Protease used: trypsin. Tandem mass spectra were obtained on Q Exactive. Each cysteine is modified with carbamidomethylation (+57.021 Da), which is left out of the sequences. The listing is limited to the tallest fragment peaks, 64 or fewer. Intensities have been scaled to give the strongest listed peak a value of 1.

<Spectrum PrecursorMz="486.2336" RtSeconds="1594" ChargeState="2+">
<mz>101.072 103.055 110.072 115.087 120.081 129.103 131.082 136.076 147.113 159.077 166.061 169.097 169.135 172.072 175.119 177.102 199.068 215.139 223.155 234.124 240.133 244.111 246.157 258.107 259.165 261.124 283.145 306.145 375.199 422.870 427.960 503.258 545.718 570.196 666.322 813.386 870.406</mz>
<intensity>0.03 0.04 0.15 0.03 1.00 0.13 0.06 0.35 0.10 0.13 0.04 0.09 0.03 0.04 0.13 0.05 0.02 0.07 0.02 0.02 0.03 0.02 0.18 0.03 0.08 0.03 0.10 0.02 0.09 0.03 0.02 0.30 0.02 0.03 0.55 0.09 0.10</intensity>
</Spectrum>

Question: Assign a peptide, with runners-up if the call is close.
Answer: TGFYQEAR, confident, 99%

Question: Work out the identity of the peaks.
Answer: {"immonium Q": 101.07, "immonium F": 120.08, "a2": 131.08, "immonium Y": 136.08, "b2": 159.08, "y1": 175.12, "y2": 246.16, "int. QE": 258.11, "b3": 306.15, "y3": 375.20, "y4": 503.26, "y5": 666.32, "y6": 813.39, "y7": 870.41}

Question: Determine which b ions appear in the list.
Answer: b2 and b3.

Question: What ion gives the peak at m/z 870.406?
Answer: That's y7 at m/z 870.406, in other words the last 7 residues (GFYQEAR), charge 1+.

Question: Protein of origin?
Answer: protein-glutamate O-methyltransferase (cheR, S6A8K1, Treponema pedis), residues 154 to 161.

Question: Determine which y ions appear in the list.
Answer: y1, y2, y3, y4, y5, y6 and y7.